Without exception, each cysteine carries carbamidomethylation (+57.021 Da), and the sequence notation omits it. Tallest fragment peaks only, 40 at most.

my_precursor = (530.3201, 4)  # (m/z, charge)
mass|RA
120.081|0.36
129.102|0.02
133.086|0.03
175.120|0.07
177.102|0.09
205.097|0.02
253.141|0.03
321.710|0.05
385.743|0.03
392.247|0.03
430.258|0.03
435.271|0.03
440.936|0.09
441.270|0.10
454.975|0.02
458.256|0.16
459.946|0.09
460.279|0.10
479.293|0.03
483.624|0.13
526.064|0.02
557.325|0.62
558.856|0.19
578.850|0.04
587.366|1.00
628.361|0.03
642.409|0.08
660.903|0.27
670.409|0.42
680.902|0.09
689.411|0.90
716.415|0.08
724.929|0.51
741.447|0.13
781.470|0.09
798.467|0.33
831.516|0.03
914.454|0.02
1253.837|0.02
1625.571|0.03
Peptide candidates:
1. MRAVVLAGFGGLNKLRLFR - confident
Modified residues: none
Mass error: +4.9 ppm
Matched intensity: 93%
Bonds covered: 9 of 18
Neutral mass: 2117.251 Da
Stretches of unproven order: M1-V4, G11-R16, L17-F18
Explained peaks: Imm-F = 120.081, y1 = 175.120, int GF-CO = 177.102, int GF = 205.097, a4 = 430.258, y3 = 435.271, y11 3+ = 440.936, y11 3+ iso1 = 441.270, b4 = 458.256, y12 3+ = 459.946, y12 3+ iso1 = 460.279, y13 3+ = 483.624, prec-NH3 4+ = 526.064, b5 = 557.325, y9 2+ = 558.856, y10-NH3 2+ = 578.850, y10 2+ = 587.366, y11 2+ = 660.903, b6 = 670.409, y12-NH3 2+ = 680.902, y12 2+ = 689.411, y13-NH3 2+ = 716.415, y13 2+ = 724.929, b7 = 741.447, y14 2+ = 781.470, b8 = 798.467

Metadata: Source organism: Homo sapiens. The data were collected using HCD fragmentation.